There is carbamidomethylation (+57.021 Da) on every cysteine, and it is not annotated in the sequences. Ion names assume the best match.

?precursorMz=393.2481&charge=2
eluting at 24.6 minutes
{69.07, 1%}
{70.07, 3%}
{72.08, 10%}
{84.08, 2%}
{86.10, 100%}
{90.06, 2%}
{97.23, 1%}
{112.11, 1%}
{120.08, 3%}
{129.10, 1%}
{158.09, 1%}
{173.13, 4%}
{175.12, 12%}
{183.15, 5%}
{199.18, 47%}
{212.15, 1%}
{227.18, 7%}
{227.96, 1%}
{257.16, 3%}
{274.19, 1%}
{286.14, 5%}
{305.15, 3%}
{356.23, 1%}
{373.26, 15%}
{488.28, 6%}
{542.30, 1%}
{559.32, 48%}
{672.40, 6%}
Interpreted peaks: y1 +R (175.12), y2 +V (274.19), y3 +V (373.26), y4 +D (488.28), y5 +A (559.32), y6 +I (672.40), b2 +LI (227.18), y1-NH3 (158.09), y2-NH3 (257.16), y3-NH3 (356.23), y5-NH3 (542.30), a2 (199.18), internal ADV (286.14), imm. V (72.08), imm. L/I (86.10)
Best match: LIADVVR
Chance of being right: 99%
Modifications: none
Theoretical neutral mass: 784.4807 Da
Intensity explained: 90%
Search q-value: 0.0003
Source protein: Inner membrane protein YqiK (MXAN_3571, Q1D6G2)
Residues: 350-356
Organism: Myxococcus xanthus
Neutral mass: 784.482 Da
Order not fixed by the main ion series: none

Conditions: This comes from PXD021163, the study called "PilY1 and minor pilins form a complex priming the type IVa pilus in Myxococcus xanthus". The material is from Myxococcus xanthus DK 1622. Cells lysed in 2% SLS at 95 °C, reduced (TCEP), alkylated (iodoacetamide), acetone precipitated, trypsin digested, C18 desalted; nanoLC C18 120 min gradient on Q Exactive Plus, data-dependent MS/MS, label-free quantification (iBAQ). Conditions of this sample: strain: DK1622 derivative. Digested with trypsin.